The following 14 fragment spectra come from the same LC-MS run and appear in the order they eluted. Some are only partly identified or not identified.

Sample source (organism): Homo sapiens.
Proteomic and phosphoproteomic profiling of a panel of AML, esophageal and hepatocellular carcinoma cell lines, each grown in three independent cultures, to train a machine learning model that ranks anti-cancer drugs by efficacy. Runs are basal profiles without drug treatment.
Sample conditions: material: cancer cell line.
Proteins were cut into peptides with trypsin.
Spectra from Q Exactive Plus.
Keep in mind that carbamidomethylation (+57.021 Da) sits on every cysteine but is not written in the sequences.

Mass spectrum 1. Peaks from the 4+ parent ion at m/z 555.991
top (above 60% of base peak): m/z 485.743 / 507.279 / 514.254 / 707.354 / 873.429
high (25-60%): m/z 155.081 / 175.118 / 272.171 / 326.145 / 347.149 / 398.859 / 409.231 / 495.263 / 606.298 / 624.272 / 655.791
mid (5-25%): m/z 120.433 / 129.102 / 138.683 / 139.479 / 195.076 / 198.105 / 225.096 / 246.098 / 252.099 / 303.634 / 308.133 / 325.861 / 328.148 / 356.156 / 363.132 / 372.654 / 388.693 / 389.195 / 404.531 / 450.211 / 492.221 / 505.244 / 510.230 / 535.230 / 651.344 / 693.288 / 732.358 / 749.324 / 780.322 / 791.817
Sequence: HSTPSNSSNPSGPPS(ph)PNSPHR
Confidence: very high, 98%
Order not shown by the fragments: H1-S2, P4-S5, S8-S15, P16-S18, P19-H20
Fragment assignments:
m/z 155.081: int. GP
m/z 175.118: y1
m/z 225.096: b2
m/z 303.634: b6-H2O(2+)
m/z 308.133: b3-H2O
m/z 326.145: b3
m/z 347.149: b7-H2O(2+)
m/z 356.156: b7(2+)
m/z 388.693: y7-H3PO4(2+)
m/z 409.231: y3
m/z 485.743: y9-H3PO4(2+)
m/z 492.221: b5-H2O
m/z 510.230: b5
m/z 514.254: y10-H3PO4(2+)
m/z 606.298: y12-H3PO4(2+)
m/z 624.272: b6
m/z 693.288: b7-H2O
m/z 707.354: y6
m/z 780.322: b8-H2O
m/z 873.429: y8-H3PO4

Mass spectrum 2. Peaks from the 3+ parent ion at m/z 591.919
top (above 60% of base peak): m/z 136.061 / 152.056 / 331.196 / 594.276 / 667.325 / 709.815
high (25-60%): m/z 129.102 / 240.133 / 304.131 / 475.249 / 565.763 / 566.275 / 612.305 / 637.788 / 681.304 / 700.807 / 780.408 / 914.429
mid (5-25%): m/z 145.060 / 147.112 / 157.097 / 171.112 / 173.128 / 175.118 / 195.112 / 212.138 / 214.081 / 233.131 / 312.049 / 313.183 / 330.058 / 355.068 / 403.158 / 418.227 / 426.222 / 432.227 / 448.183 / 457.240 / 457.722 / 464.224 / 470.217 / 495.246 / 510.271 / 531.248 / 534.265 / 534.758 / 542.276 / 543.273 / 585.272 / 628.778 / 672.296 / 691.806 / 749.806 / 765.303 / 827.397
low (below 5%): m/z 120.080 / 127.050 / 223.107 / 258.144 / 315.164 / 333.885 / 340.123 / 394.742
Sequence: GSLGSSGS(ph)FSSQHGSPSK
Confidence: very high, 98%
Order not shown by the fragments: G1-S2, S5-S8, S11-Q12, P16-S17
Fragment assignments:
m/z 120.080: imm F
m/z 127.050: b2-H2O
m/z 129.102: y1-H2O
m/z 145.060: b2
m/z 147.112: y1
m/z 157.097: y3-H2O(2+)
m/z 171.112: int. LG
m/z 240.133: b3-H2O
m/z 258.144: b3
m/z 313.183: y3-H2O
m/z 315.164: b4
m/z 331.196: y3
m/z 418.227: y4
m/z 457.240: y5-H2O
m/z 457.722: y9(2+)
m/z 475.249: y5
m/z 531.248: y10(2+)
m/z 565.763: y11-H3PO4(2+)
m/z 594.276: y12-H3PO4(2+)
m/z 612.305: y6
m/z 637.788: y13-H3PO4(2+)
m/z 681.304: y14-H3PO4(2+)
m/z 709.815: y15-H3PO4(2+)
m/z 827.397: y8
m/z 914.429: y9

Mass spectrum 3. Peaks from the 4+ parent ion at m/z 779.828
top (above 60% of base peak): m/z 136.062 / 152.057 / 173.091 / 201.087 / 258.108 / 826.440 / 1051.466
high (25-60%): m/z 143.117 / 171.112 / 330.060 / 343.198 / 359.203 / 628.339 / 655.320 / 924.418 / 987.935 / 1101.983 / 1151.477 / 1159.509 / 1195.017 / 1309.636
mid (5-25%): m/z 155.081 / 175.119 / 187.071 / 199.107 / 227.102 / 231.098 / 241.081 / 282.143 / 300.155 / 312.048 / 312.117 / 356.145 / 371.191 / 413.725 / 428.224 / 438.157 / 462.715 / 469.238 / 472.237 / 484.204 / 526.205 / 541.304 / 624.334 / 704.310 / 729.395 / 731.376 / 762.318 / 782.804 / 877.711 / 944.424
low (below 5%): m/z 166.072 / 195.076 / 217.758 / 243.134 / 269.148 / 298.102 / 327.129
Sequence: AEGLEEADTGASGCHSHPEEQPTSIS(ph)PSR
Confidence: very high, 98%
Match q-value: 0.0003 | Order not shown by the fragments: A1-E2, E5-D8, T9-H17, P18-Q21, P22-I25, P27-S28
Fragment assignments:
m/z 143.117: int. GL-CO
m/z 171.112: int. GL
m/z 173.091: a2
m/z 175.119: y1
m/z 187.071: int. EG
m/z 199.107: int. PT
m/z 201.087: b2
m/z 227.102: int. PE
m/z 243.134: int. LE
m/z 258.108: b3
m/z 282.143: int. EGL-H2O
m/z 300.155: int. EGL
m/z 343.198: a4
m/z 356.145: int. PEE
m/z 359.203: y3
m/z 371.191: b4
m/z 413.725: y8-H3PO4(2+)
m/z 428.224: y4-H3PO4
m/z 462.715: y8(2+)
m/z 484.204: int. PEEQ
m/z 526.205: y4
m/z 541.304: y5-H3PO4
m/z 628.339: y6-H3PO4
m/z 655.320: y12-H3PO4(2+)
m/z 704.310: y12(2+)
m/z 729.395: y7-H3PO4
m/z 826.440: y8-H3PO4
m/z 924.418: y8
m/z 944.424: y17-H3PO4(2+)
m/z 987.935: y18-H3PO4(2+)
m/z 1151.477: y21(2+)
m/z 1309.636: y12-H3PO4

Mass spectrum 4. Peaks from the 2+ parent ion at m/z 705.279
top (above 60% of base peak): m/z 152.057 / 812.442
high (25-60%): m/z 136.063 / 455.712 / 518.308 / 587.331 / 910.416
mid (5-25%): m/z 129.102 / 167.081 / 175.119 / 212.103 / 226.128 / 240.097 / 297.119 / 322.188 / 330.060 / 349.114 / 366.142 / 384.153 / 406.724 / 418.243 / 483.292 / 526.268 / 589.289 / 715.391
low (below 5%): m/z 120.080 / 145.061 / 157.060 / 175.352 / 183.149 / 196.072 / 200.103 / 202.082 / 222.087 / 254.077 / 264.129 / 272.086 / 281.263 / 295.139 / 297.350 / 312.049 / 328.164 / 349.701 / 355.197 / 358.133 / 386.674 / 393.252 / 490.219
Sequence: SGT(ph)SSPQS(ph)PVFR
Confidence: low, 50%
Close rivals: SGTSS(ph)PQS(ph)PVFR (low, 40%); SGTS(ph)SPQS(ph)PVFR (very low, 5%)
Fragment assignments, taking the likeliest candidate:
m/z 120.080: imm F
m/z 145.061: b2
m/z 175.119: y1
m/z 322.188: y2
m/z 406.724: y7-H3PO4(2+)
m/z 455.712: y7(2+)
m/z 490.219: y8-H2O(2+)
m/z 518.308: y4
m/z 587.331: y5-H3PO4
m/z 715.391: y6-H3PO4
m/z 812.442: y7-H3PO4
m/z 910.416: y7

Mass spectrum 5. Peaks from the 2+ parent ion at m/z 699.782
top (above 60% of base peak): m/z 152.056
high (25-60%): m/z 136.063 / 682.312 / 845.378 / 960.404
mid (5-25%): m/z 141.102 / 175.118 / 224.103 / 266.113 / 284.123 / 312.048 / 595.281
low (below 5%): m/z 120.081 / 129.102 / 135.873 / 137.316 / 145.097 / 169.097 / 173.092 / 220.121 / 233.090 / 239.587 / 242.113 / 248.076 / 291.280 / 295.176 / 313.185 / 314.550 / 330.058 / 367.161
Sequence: ATS(ph)VDYSSFADR
Confidence: high, 90%
Close rivals: AT(ph)SVDYSSFADR (very low, 5%)
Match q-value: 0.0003 | Order not shown by the fragments: A1-T2, S3-V4, S8-D11
Fragment assignments, taking the likeliest candidate:
m/z 120.081: imm F
m/z 145.097: a2
m/z 173.092: b2
m/z 175.118: y1
m/z 242.113: b3-H3PO4
m/z 595.281: y5
m/z 682.312: y6
m/z 845.378: y7
m/z 960.404: y8

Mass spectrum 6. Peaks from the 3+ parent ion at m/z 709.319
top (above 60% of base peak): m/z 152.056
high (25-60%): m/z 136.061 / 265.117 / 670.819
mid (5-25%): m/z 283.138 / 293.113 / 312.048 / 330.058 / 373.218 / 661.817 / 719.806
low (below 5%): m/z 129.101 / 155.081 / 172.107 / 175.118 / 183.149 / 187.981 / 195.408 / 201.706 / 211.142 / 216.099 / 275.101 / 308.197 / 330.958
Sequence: EYIPGQPPLSQSSDSS(ph)PTR
Confidence: very low, 30%
Close rivals: EYIPGQPPLSQSSDS(ph)SPTR (very low, 10%); EYIPGQPPLSQSS(ph)DSSPTR (very low, 5%); EYIPGQPPLSQS(ph)SDSSPTR (very low, 5%); another sequence or form (low, 50%)
Fragment assignments, taking the likeliest candidate:
m/z 175.118: y1
m/z 265.117: a2
m/z 275.101: b2-H2O
m/z 283.138: int. PGQ
m/z 293.113: b2
m/z 308.197: int. PPL
m/z 373.218: y3
m/z 670.819: y13-H3PO4(2+)
m/z 719.806: y13(2+)

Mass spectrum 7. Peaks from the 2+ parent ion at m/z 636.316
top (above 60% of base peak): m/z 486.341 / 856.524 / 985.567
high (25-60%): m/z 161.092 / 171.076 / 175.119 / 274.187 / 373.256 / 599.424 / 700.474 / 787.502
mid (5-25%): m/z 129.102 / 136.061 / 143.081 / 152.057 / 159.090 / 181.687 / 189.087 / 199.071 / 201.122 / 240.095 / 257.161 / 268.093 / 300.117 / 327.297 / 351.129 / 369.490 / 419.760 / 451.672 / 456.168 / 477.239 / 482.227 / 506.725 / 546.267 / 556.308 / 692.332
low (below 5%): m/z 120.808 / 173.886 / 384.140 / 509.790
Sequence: TSES(ph)STILVVR
Confidence: very high, 98%
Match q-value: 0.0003 | Order not shown by the fragments: T1-S2, E3-S4
Fragment assignments:
m/z 161.092: a2
m/z 171.076: b2-H2O
m/z 175.119: y1
m/z 189.087: b2
m/z 257.161: y2-NH3
m/z 274.187: y2
m/z 300.117: b3-H2O
m/z 373.256: y3
m/z 486.341: y4
m/z 599.424: y5
m/z 700.474: y6
m/z 787.502: y7
m/z 856.524: y8-H3PO4
m/z 985.567: y9-H3PO4

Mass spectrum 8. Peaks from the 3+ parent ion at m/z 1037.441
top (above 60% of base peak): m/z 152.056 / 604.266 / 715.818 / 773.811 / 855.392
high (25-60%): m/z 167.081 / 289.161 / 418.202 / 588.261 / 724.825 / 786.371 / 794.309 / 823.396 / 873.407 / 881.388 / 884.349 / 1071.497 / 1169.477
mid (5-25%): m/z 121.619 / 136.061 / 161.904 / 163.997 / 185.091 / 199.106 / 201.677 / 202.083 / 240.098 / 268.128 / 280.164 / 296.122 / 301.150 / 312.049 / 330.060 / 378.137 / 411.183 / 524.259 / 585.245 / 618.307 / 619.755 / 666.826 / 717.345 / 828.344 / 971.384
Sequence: NSVDTATSSSLSTPSEPLS(ph)PTSS(ph)LGEERN
Confidence: high, 90%
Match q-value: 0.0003 | Order not shown by the fragments: N1-S2, D4-A6, T7-E16, P17-S19, P20-T21, G25-E26, R28-N29
Fragment assignments:
m/z 167.081: int. PS-H2O
m/z 185.091: int. PS
m/z 199.106: int. TP
m/z 202.083: b2
m/z 289.161: y2
m/z 301.150: b3
m/z 418.202: y3
m/z 585.245: y10(2+)
m/z 588.261: b6
m/z 604.266: y5
m/z 619.755: y11-H3PO4(2+)
m/z 717.345: y6
m/z 724.825: y13-H3PO4(2+)
m/z 773.811: y13(2+)
m/z 786.371: y7-H3PO4
m/z 873.407: y8-H3PO4
m/z 881.388: y16-H3PO4(2+)
m/z 884.349: y7
m/z 971.384: y8
m/z 1071.497: y10-H3PO4
m/z 1169.477: y10

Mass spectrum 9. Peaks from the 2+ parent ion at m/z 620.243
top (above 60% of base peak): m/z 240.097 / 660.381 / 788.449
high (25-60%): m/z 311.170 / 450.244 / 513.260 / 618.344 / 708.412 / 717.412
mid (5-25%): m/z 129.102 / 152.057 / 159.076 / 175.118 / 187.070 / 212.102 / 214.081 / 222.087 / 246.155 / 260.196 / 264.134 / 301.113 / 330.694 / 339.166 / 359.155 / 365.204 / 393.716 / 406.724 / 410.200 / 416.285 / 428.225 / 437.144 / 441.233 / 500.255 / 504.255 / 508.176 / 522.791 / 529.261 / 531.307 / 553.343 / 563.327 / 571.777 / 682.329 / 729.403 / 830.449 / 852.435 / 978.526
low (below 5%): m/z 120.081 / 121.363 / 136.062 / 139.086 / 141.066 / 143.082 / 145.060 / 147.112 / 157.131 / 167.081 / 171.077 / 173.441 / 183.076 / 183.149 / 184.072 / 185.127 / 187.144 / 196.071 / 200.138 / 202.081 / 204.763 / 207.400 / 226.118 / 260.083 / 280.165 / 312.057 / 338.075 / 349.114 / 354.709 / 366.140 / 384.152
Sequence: SGS(ph)TS(ph)PLGFAR
Confidence: high, 95%
Close rivals: S(ph)GSTS(ph)PLGFAR (very low, 5%)
Order not shown by the fragments: S1-G2, T4-S5, G8-F9
Fragment assignments, taking the likeliest candidate:
m/z 120.081: imm F
m/z 145.060: b2
m/z 175.118: y1
m/z 214.081: b3-H3PO4
m/z 246.155: y2
m/z 312.057: b3
m/z 330.694: y6(2+)
m/z 365.204: y7-H3PO4(2+)
m/z 450.244: y4
m/z 563.327: y5
m/z 660.381: y6
m/z 729.403: y7-H3PO4
m/z 830.449: y8-H3PO4

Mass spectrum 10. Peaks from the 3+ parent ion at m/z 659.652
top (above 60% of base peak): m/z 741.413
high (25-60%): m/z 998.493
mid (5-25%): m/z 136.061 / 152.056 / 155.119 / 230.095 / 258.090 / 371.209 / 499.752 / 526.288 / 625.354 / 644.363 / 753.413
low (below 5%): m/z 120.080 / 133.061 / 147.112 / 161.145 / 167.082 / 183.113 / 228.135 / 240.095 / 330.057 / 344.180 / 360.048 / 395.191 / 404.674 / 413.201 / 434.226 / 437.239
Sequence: S(ph)LTELVQQPCPPIEASK
Confidence: high, 95%
Close rivals: SLT(ph)ELVQQPCPPIEASK (very low, 5%)
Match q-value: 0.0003 | Order not shown by the fragments: S1-Q8, P9-C10, P12-I13, E14-S16
Fragment assignments, taking the likeliest candidate:
m/z 147.112: y1
m/z 183.113: b2-H3PO4
m/z 228.135: int. VQ
m/z 230.095: int. PC-CO
m/z 258.090: int. PC
m/z 344.180: int. LTE
m/z 371.209: y7(2+)
m/z 413.201: b4-H3PO4
m/z 434.226: y4
m/z 437.239: int. PPIE
m/z 499.752: y9(2+)
m/z 526.288: b5-H3PO4
m/z 625.354: b6-H3PO4
m/z 644.363: y6
m/z 741.413: y7
m/z 753.413: b7-H3PO4
m/z 998.493: y9

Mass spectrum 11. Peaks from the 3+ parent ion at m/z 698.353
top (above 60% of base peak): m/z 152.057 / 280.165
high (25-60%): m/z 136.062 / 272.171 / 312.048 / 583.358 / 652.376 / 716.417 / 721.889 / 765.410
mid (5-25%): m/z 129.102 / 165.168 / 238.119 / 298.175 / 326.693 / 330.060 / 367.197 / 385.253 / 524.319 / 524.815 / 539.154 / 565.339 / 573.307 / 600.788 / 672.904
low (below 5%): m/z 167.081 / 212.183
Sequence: VSS(ph)PLSPLSPGIKS(ph)PTIPR
Confidence: moderate, 70%
Close rivals: VS(ph)SPLSPLSPGIKS(ph)PTIPR (very low, 20%)
Fragment assignments, taking the likeliest candidate:
m/z 272.171: y2
m/z 280.165: int. PLS-H2O
m/z 298.175: int. PLS
m/z 326.693: y6-H3PO4(2+)
m/z 385.253: y3
m/z 524.319: y10-H3PO4(2+)
m/z 565.339: y5-H2O
m/z 573.307: y10(2+)
m/z 583.358: y5
m/z 652.376: y6-H3PO4
m/z 672.904: y13-H3PO4(2+)
m/z 716.417: y14-H3PO4(2+)
m/z 721.889: y13(2+)
m/z 765.410: y14(2+)

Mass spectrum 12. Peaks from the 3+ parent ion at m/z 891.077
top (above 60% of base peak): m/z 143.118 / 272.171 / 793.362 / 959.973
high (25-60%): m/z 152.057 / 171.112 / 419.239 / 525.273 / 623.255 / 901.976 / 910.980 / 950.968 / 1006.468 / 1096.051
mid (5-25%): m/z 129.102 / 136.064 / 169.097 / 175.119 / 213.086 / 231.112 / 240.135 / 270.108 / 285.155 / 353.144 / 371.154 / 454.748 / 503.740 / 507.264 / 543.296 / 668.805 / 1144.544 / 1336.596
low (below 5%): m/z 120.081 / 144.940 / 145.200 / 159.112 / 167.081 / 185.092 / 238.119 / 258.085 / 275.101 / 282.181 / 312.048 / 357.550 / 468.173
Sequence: GLNPDGTPALSTLGGFS(ph)PASKPSS(ph)PR
Confidence: high, 85%
Close rivals: GLNPDGTPALSTLGGFS(ph)PASKPS(ph)SPR (very low, 5%)
Order not shown by the fragments: G1-L2, P4-S17, P18-K21, P22-S24
Fragment assignments, taking the likeliest candidate:
m/z 120.081: imm F
m/z 143.118: a2
m/z 167.081: int. PS-H2O
m/z 169.097: int. PA
m/z 171.112: b2
m/z 175.119: y1
m/z 185.092: int. PS
m/z 213.086: int. PD
m/z 270.108: int. PDG
m/z 272.171: y2
m/z 282.181: int. PAL
m/z 285.155: b3
m/z 371.154: int. PDGT
m/z 454.748: y9-H3PO4(2+)
m/z 503.740: y9(2+)
m/z 525.273: y5-H3PO4
m/z 623.255: y5
m/z 668.805: y13-H3PO4(2+)
m/z 959.973: y19-H3PO4(2+)
m/z 1006.468: y9
m/z 1336.596: y13-H3PO4

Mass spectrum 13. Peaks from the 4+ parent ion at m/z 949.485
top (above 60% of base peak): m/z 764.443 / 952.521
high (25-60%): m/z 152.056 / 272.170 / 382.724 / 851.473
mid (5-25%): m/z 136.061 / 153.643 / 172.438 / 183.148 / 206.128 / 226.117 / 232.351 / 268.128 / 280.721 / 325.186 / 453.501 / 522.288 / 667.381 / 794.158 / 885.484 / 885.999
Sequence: EVTPILAQTQSSGPQTSTTPQVLS(ph)PTITSPPNALPR
Confidence: very low, 30%
Close rivals: EVT(ph)PILAQTQSSGPQTSTTPQVLSPTITSPPNALPR (very low, 10%); EVTPILAQTQSSGPQTSTT(ph)PQVLSPTITSPPNALPR (very low, 5%); another sequence or form (low, 55%)
Fragment assignments, taking the likeliest candidate:
m/z 226.117: int. PQ
m/z 272.170: y2
m/z 325.186: int. PQV
m/z 382.724: y7(2+)
m/z 522.288: b5-H2O
m/z 764.443: y7
m/z 851.473: y8
m/z 952.521: y9

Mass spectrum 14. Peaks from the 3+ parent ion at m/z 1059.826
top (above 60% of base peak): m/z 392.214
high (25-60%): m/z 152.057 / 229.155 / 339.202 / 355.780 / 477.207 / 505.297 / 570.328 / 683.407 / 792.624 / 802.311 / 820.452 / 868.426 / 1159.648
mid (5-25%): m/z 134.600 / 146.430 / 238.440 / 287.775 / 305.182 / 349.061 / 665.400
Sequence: unidentified